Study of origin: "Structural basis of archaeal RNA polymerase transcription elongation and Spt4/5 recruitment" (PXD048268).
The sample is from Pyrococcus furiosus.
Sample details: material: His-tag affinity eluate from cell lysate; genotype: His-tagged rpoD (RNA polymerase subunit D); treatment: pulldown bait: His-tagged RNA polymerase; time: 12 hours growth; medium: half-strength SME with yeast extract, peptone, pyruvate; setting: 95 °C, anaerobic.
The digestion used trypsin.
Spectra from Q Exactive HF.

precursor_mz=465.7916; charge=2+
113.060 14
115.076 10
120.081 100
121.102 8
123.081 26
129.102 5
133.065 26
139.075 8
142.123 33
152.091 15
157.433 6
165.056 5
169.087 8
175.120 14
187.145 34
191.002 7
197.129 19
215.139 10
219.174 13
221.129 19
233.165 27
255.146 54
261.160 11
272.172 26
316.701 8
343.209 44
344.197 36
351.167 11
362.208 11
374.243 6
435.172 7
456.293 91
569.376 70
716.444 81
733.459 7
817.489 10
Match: LTFLLAPR (confidence 0.99)
Mods: none
Calculated monoisotopic mass: 929.5698 Da
Error: -1.3 ppm
Share of listed intensity explained: 73%
Backbone bonds with an ion: 7 of 7
Organism: Pyrococcus furiosus
Peak annotations: {"175.12": "y1", "272.17": "y2", "343.21": "y3", "456.29": "y4", "569.38": "y5", "716.44": "y6", "817.49": "y7", "215.14": "b2", "362.21": "b3", "255.15": "y2-17", "197.13": "b2-18", "344.20": "b3-18", "187.15": "a2", "233.17": "int(FL-28)", "261.16": "int(FL)", "374.24": "int(FLL)", "120.08": "immonium F"}